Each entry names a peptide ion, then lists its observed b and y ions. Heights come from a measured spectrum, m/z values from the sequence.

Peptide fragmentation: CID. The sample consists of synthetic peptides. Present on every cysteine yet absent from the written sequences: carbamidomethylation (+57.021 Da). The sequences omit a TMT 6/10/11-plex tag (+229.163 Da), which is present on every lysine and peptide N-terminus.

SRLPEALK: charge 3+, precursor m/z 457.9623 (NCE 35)
[188.642 2] "y1++"
[237.155 38] "b2++"
[245.184 5] "y2++"
[280.702 2] "y3++"
[293.697 10] "b3++"
[317.202 5] "b1+"
[342.224 9] "b4++"
[345.223 11] "y4++"
[376.276 82] "y1+"
[393.750 17] "y5++"
[406.745 100] "b5++"
[442.264 40] "b6++"
[450.292 6] "y6++"
[473.303 8] "b2+"
[489.360 60] "y2+"
[498.806 18] "b7++"
[528.342 14] "y7++"
[560.397 78] "y3+"
[586.387 2] "b3+"
[689.440 10] "y4+"
[786.492 18] "y5+"
[812.483 2] "b5+"
[899.576 4] "y6+"
[996.604 3] "b7+"

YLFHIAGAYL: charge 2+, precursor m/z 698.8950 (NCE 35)
[295.165 2] "y2+"
[452.268 13] "b5++"
[487.787 13] "b6++"
[494.261 2] "y5+"
[506.318 2] "b2+"
[516.297 21] "b7++"
[551.816 40] "b8++"
[607.345 2] "y6+"
[633.348 100] "b9++"
[653.386 7] "b3+"
[744.404 1] "y7+"
[790.445 8] "b4+"
[903.529 9] "b5+"
[974.566 3] "b6+"
[1102.625 2] "b8+"

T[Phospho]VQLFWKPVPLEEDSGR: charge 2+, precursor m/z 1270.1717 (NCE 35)
[411.184 5] "b1+"
[434.199 8] "y4+"
[451.714 1] "y8++"
[501.249 2] "y9++"
[510.253 2] "b2+"
[549.775 1] "y10++"
[563.242 15] "y5+"
[638.311 7] "b3+"
[692.285 8] "y6+"
[728.404 4] "y11++"
[751.395 16] "b4+"
[769.930 4] "b8++"
[805.369 3] "y7+"
[819.465 4] "b9++"
[821.444 3] "y12++"
[894.978 8] "y13++"
[898.464 17] "b5+"
[902.421 58] "y8+"
[924.533 11] "b11++"
[951.520 13] "y14++"
[989.054 3] "b12++"
[1001.490 24] "y9+"
[1015.549 10] "y15++"
[1053.576 3] "b13++"
[1065.083 87] "y16++"
[1084.543 13] "b6+"
[1098.543 100] "y10+"
[1111.089 5] "b14++"
[1154.605 7] "b15++"
[1183.116 11] "b16++"
[1441.801 23] "b7+"
[1455.800 30] "y11+"
[1538.854 3] "b8+"
[1637.922 13] "b9+"
[1641.880 30] "y12+"
[1788.948 18] "y13+"
[1848.059 1] "b11+"
[1902.032 8] "y14+"
[1977.101 4] "b12+"

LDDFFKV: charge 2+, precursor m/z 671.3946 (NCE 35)
[343.254 13] "b1+"
[458.281 42] "b2+"
[475.344 16] "y2+"
[573.308 100] "b3+"
[612.855 45] "b6++"
[622.413 72] "y3+"
[720.377 11] "b4+"
[769.481 97] "y4+"
[867.445 12] "b5+"
[884.508 48] "y5+"
[999.535 20] "y6+"

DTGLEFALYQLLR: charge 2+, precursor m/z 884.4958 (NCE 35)
[288.203 3] "y2+"
[345.197 47] "b1+"
[401.287 6] "y3+"
[446.245 26] "b2+"
[503.266 29] "b3+"
[512.303 6] "y8++"
[529.346 12] "y4+"
[616.350 41] "b4+"
[661.877 3] "y11++"
[692.409 26] "y5+"
[712.401 6] "y12++"
[745.393 100] "b5+"
[805.493 29] "y6+"
[876.530 29] "y7+"
[892.461 35] "b6+"
[963.498 79] "b7+"
[1023.599 71] "y8+"
[1076.583 71] "b8+"
[1152.641 38] "y9+"
[1239.646 26] "b9+"
[1265.725 12] "y10+"
[1322.747 32] "y11+"
[1367.704 24] "b10+"
[1423.794 50] "y12+"
[1480.788 9] "b11+"
[1593.873 18] "b12+"

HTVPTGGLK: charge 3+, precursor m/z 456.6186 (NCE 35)
[188.642 5] "y1++"
[234.642 1] "b2++"
[245.184 2] "y2++"
[273.694 1] "y3++"
[284.176 4] "b3++"
[302.205 3] "y4++"
[332.703 3] "b4++"
[352.729 3] "y5++"
[367.229 6] "b1+"
[376.276 36] "y1+"
[383.226 18] "b5++"
[401.255 100] "y6++"
[411.737 13] "b6++"
[440.248 38] "b7++"
[468.277 3] "b2+"
[489.360 11] "y2+"
[496.790 20] "b8++"
[501.313 2] "y8++"
[546.381 6] "y3+"
[567.345 62] "b3+"
[603.403 12] "y4+"
[704.450 2] "y5+"
[765.446 1] "b5+"
[801.503 2] "y6+"

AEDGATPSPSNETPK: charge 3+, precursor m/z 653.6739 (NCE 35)
[237.168 4] "y2++"
[287.692 3] "y3++"
[376.276 6] "y1+"
[409.234 2] "y5++"
[430.250 1] "b2+"
[473.328 100] "y2+"
[501.277 32] "y7++"
[544.793 1] "y8++"
[545.277 3] "b3+"
[574.376 24] "y3+"
[593.319 73] "y9++"
[602.298 5] "b4+"
[643.843 19] "y10++"
[673.335 18] "b5+"
[703.419 6] "y4+"
[707.872 1] "y12++"
[765.386 4] "y13++"
[774.383 69] "b6+"
[817.462 2] "y5+"
[829.907 1] "y14++"
[871.436 2] "b7+"
[904.494 1] "y6+"
[958.468 30] "b8+"
[1001.547 2] "y7+"
[1142.553 2] "b10+"

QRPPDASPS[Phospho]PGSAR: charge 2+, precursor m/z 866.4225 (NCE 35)
[333.188 2] "y3+"
[358.229 3] "b1+"
[376.160 7] "y7++"
[390.210 2] "y4+"
[419.676 1] "y8++"
[455.195 1] "y9++"
[487.262 51] "y5+"
[491.269 1] "b7++"
[512.708 2] "y10++"
[514.330 15] "b2+"
[539.796 1] "b8++"
[561.235 2] "y11++"
[609.761 4] "y12++"
[611.383 2] "b3+"
[623.295 5] "b9++"
[654.261 9] "y6+"
[671.821 13] "b10++"
[687.812 5] "y13++"
[700.332 2] "b11++"
[708.435 5] "b4+"
[743.848 4] "b12++"
[751.313 21] "y7+"
[779.367 6] "b13++"
[823.462 100] "b5+"
[838.345 12] "y8+"
[894.500 7] "b6+"
[909.383 23] "y9+"
[981.531 21] "b7+"
[1024.410 3] "y10+"
[1078.584 5] "b8+"
[1121.462 3] "y11+"
[1218.515 13] "y12+"
[1245.583 8] "b9+"
[1374.616 2] "y13+"
[1399.657 2] "b11+"
[1486.689 2] "b12+"
[1557.726 4] "b13+"

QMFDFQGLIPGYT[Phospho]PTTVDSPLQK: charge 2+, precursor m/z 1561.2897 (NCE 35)
[489.269 2] "b2+"
[504.334 1] "y2+"
[636.338 2] "b3+"
[714.471 4] "y4+"
[751.365 17] "b4+"
[801.503 26] "y5+"
[898.433 6] "b5+"
[916.530 6] "y6+"
[1015.599 5] "y7+"
[1026.492 12] "b6+"
[1083.513 12] "b7+"
[1116.646 3] "y8+"
[1196.597 45] "b8+"
[1309.681 100] "b9+"
[1314.747 38] "y10+"
[1317.159 3] "y21++"
[1382.679 3] "y22++"
[1406.734 2] "b10+"
[1463.755 4] "b11+"
[1495.761 2] "y11+"
[1626.819 4] "b12+"
[1658.824 1] "y12+"
[1715.845 23] "y13+"
[1812.898 35] "y14+"
[1925.982 1] "y15+"

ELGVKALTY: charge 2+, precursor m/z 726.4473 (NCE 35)
[359.213 15] "b1+"
[472.297 9] "b2+"
[493.326 29] "b5++"
[529.318 66] "b3+"
[585.387 100] "b7++"
[628.387 10] "b4+"
[635.910 42] "b8++"
[824.508 11] "y5+"
[923.576 3] "y6+"
[980.598 16] "y7+"
[985.645 2] "b5+"
[1056.682 1] "b6+"
[1093.682 15] "y8+"
[1169.766 2] "b7+"

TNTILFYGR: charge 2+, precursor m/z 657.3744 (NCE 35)
[232.140 5] "y2+"
[331.218 19] "b1+"
[395.204 13] "y3+"
[445.261 12] "b2+"
[492.269 1] "y8++"
[542.272 26] "y4+"
[546.308 52] "b3+"
[659.393 11] "b4+"
[768.440 24] "y6+"
[772.477 100] "b5+"
[869.488 18] "y7+"
[919.545 87] "b6+"
[983.531 48] "y8+"
[1082.608 26] "b7+"
[1139.630 30] "b8+"

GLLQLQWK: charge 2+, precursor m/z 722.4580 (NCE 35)
[287.192 19] "b1+"
[376.276 56] "y1+"
[400.276 56] "b2+"
[513.360 64] "b3+"
[562.355 96] "y2+"
[579.366 1] "y7++"
[641.418 100] "b4+"
[690.414 79] "y3+"
[754.502 52] "b5+"
[803.498 74] "y4+"
[882.561 100] "b6+"
[931.556 62] "y5+"
[1044.640 50] "y6+"
[1068.640 36] "b7+"
[1157.724 15] "y7+"

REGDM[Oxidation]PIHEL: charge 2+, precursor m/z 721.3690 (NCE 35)
[386.271 5] "b1+"
[398.203 18] "y3+"
[417.702 1] "b5++"
[511.287 1] "y4+"
[515.314 5] "b2+"
[522.771 5] "b7++"
[572.335 1] "b3+"
[591.300 33] "b8++"
[608.340 11] "y5+"
[655.822 45] "b9++"
[687.362 100] "b4+"
[755.376 37] "y6+"
[834.398 12] "b5+"
[927.424 3] "y8+"
[1044.535 14] "b7+"
[1056.467 2] "y9+"